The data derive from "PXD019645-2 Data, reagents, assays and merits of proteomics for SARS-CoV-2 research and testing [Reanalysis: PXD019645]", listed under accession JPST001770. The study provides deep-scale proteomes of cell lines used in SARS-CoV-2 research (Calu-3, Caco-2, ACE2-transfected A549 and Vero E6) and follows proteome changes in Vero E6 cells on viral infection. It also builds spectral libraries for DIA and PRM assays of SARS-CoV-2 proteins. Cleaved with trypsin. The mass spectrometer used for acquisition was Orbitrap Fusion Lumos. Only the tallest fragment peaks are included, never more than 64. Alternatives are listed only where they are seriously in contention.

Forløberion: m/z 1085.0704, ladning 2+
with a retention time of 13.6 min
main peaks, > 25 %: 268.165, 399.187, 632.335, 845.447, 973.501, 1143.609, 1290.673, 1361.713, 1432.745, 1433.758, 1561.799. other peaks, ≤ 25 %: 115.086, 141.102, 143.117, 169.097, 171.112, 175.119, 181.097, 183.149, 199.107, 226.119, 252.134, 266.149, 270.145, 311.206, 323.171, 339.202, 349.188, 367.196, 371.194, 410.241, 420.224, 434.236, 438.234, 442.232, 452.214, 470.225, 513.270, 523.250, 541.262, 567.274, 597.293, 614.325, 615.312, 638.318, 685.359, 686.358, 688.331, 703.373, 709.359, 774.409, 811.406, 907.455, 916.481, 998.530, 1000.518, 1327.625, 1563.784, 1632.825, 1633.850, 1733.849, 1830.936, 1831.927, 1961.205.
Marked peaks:
141.102  internal-PA-CO
143.117  a2
169.097  internal-PA
171.112  b2
175.119  y1
181.097  internal-PT-H2O
199.107  internal-PT
252.134  internal-APT-H2O
266.149  internal-PAP
268.165  b3
270.145  internal-APT
311.206  a4
339.202  b4
367.196  internal-PAPT
399.187  internal-PTAE
434.236  y4
438.234  internal-PAPTA
470.225  internal-PTAEA
541.262  internal-PTAEAA
567.274  internal-PAPTAE
614.325  y6-H2O
615.312  y6-NH3
632.335  y6
685.359  y7-H2O
703.373  y7
774.409  y8
845.447  y9
907.455  y20-NH3^2
916.481  y10
973.501  y11
1143.609  y13
1290.673  y14
1361.713  y15
1432.745  y16
1433.758  y16 isotope
1561.799  y17
1632.825  y18
1830.936  y20
Leading candidate: GLPAPTAEAAFGLGAAAAPTSATR
Probability: 0.99
Elemental formula: C95H153N27O31; Precursor error: +1.7 ppm; Explained intensity: 86%; Backbone bonds with an ion: 17 of 23; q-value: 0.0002; Precursor neutral mass: 2168.126 Da; Residues whose order the peaks leave open: G1-L2, P5-T6, G12-L13, P19-T20, S21-T23